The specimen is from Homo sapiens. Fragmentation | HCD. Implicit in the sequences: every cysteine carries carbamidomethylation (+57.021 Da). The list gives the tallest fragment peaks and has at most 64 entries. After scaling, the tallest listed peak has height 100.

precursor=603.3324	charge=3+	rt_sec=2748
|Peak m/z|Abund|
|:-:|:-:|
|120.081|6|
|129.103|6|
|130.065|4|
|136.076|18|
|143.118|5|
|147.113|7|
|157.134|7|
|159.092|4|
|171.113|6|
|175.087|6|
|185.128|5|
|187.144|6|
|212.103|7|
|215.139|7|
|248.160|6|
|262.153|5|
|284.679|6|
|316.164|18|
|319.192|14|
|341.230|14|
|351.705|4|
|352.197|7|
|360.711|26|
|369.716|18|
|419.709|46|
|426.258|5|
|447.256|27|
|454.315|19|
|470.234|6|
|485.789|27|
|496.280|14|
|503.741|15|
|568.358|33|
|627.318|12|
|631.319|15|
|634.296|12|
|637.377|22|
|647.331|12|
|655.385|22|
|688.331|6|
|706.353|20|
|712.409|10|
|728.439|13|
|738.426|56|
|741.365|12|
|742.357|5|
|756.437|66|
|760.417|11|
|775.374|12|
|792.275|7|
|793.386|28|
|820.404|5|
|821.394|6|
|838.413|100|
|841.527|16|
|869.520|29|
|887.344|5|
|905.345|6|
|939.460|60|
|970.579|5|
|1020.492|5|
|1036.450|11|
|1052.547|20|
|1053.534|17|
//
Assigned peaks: [(147.113, "y(1)"), (248.160, "y(2)"), (496.280, "y(4)"), (627.318, "y(5)"), (741.365, "y(6)"), (838.413, "y(7)"), (419.709, "y(7)^2"), (939.460, "y(8)"), (470.234, "y(8)^2"), (1052.547, "y(9)"), (129.103, "y(1)-H2O"), (820.404, "y(7)-H2O"), (821.394, "y(7)-NH3"), (120.081, "immonium F")]
Best candidate: KVIINSTITPNMTFTK, probability 0.90
PTMs: none; Formula: C81H138N20O24S; Precursor error: -8.8 ppm; Intensity explained: 30%; Source protein: Homer protein homolog 2 (HOMER2, Q9NSB8)